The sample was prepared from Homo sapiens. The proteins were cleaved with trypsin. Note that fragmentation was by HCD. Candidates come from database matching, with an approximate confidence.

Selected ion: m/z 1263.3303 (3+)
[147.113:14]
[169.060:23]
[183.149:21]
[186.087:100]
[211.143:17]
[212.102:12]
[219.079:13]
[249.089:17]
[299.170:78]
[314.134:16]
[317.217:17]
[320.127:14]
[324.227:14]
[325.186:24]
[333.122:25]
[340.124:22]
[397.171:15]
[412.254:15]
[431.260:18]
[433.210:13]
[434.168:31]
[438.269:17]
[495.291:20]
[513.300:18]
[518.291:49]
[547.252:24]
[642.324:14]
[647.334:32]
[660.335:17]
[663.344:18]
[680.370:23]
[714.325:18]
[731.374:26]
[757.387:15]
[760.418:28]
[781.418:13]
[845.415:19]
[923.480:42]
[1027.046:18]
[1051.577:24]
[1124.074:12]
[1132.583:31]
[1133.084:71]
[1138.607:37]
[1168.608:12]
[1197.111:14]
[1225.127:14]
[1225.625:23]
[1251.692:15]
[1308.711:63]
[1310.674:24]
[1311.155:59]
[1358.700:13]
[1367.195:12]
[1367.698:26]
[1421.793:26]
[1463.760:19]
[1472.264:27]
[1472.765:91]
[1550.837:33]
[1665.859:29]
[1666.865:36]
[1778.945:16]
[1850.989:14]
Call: GQILTM(+15.99)ANPIIGNGGAPDTTALDELGLSKYLESNGIK
Certainty: strong
Mods: oxidation on M6
Elemental formula: C164H271N43O57S
Mass error: +9.0 ppm
Share of listed intensity explained: 83%
Bonds covered: 25 of 36
Species: Homo sapiens
Observed mass: 3786.969 Da
Order not shown by the fragments: G1-Q2, P9-I10, I11-N13, G14-A16, P17-A21, G35-I36
Explained peaks:
[147.113:14] = y(1)+
[169.060:23] = b(2)-NH3+
[183.149:21] = int. PI-CO
[186.087:100] = b(2)+
[211.143:17] = int. PI
[212.102:12] = int. NP
[219.079:13] = int. M(+15.99)A
[249.089:17] = int. TM(+15.99)
[299.170:78] = b(3)+
[314.134:16] = int. PDT
[317.217:17] = y(3)+
[320.127:14] = int. TM(+15.99)A
[324.227:14] = int. PII
[325.186:24] = int. NPI
[333.122:25] = int. M(+15.99)AN
[340.124:22] = unassigned
[397.171:15] = unassigned
[412.254:15] = b(4)+
[431.260:18] = y(4)+
[433.210:13] = int. LTM(+15.99)A
[434.168:31] = int. TM(+15.99)AN
[438.269:17] = int. NPII
[495.291:20] = b(5)-H2O+
[513.300:18] = b(5)+
[518.291:49] = y(5)+
[547.252:24] = unassigned
[642.324:14] = b(6)-H2O+
[647.334:32] = y(6)+
[660.335:17] = b(6)+
[663.344:18] = unassigned
[680.370:23] = unassigned
[714.325:18] = unassigned
[731.374:26] = b(7)+
[757.387:15] = unassigned
[760.418:28] = y(7)+
[781.418:13] = b(8)-CH4SO+
[845.415:19] = b(8)+
[923.480:42] = y(8)+
[1027.046:18] = unassigned
[1051.577:24] = y(9)+
[1124.074:12] = y(21)-NH3++
[1132.583:31] = y(21)++
[1133.084:71] = y(21)++ isotope
[1138.607:37] = y(10)+
[1168.608:12] = unassigned
[1197.111:14] = unassigned
[1225.127:14] = y(24)++
[1225.625:23] = y(24)++ isotope
[1251.692:15] = y(11)+
[1308.711:63] = y(12)+
[1310.674:24] = unassigned
[1311.155:59] = unassigned
[1358.700:13] = unassigned
[1367.195:12] = y(27)++
[1367.698:26] = y(27)++ isotope
[1421.793:26] = y(13)+
[1463.760:19] = y(29)-NH3++
[1472.264:27] = y(29)++
[1472.765:91] = y(29)++ isotope
[1550.837:33] = y(14)+
[1665.859:29] = y(15)+
[1666.865:36] = y(15)+ isotope
[1778.945:16] = y(16)+
[1850.989:14] = unassigned